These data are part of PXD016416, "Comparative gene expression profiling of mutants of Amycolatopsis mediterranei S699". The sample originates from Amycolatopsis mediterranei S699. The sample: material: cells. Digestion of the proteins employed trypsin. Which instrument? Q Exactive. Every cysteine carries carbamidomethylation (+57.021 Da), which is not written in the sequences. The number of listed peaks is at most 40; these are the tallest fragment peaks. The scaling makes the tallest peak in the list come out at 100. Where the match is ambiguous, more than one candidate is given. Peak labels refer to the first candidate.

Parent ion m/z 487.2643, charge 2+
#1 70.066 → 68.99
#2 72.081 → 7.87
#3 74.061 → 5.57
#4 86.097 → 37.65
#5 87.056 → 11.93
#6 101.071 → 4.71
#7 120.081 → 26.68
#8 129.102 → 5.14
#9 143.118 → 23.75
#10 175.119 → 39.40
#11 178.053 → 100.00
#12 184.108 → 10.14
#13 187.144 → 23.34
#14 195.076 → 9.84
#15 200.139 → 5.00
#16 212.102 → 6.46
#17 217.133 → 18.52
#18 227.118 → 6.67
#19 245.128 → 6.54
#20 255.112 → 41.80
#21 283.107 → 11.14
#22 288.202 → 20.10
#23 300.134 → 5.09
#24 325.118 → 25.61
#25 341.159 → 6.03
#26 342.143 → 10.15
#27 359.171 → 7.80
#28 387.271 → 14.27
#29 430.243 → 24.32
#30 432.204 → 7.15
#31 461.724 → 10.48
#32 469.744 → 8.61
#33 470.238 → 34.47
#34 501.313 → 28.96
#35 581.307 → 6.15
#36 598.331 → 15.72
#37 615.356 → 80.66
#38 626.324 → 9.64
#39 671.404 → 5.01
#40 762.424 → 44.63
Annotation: 175.12 (y(1)), 288.20 (y(2)), 387.27 (y(3)), 501.31 (y(4)), 615.36 (y(5)), 762.42 (y(6)), 430.24 (y(7)^2+), 212.10 (b(2)), 359.17 (b(3)), 598.33 (y(5)-17), 195.08 (b(2)-17), 341.16 (b(3)-18), 342.14 (b(3)-17), 87.06 (a(1)), 184.11 (a(2)), 217.13 (int(PF-28)), 245.13 (int(PF)), 70.07 (P immonium), 72.08 (V immonium), 86.10 (L/I immonium), 120.08 (F immonium)
Suggested sequence: NPFNNVIR - 0.99
Molecular formula: C43H68N14O12
Calculated monoisotopic mass: 972.5141 Da
Bond coverage: 7 of 7
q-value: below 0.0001
Measured neutral mass: 972.514 Da
Residues the ladder does not order: none